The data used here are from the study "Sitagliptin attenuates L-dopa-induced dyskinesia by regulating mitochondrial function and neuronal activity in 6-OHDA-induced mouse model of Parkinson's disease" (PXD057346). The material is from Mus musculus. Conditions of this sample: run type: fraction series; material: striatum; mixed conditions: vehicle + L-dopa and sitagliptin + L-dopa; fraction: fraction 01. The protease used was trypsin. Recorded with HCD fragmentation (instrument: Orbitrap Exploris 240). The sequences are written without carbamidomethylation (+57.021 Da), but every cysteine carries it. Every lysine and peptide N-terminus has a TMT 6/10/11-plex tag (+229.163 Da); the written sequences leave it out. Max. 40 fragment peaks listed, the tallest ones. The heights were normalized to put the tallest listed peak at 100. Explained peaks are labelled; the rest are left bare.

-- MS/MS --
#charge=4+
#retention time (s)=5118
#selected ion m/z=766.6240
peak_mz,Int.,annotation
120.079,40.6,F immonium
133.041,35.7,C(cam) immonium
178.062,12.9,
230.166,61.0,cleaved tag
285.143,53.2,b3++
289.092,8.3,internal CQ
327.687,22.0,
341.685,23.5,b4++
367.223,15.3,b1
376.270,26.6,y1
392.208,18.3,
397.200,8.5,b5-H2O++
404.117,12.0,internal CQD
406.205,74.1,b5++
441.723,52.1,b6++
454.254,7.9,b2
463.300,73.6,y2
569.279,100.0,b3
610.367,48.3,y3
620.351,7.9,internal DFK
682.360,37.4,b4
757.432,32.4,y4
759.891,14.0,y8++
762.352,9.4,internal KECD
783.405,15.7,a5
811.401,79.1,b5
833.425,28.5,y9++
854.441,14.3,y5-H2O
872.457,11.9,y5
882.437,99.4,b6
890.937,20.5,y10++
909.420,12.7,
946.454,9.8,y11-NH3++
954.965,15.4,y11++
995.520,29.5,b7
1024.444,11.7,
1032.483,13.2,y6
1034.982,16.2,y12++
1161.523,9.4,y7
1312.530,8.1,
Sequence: HSDLEALCQDFKECDFFSK, 99%
Mods: only the fixed ones
Chemical formula: C127[13C]12H210N29[15N]3O41S2
Error: -13.6 ppm
Explained intensity: 93%
Bond coverage: 18 of 18
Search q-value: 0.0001
Taxon: Mus musculus
Measured neutral mass: 3062.467 Da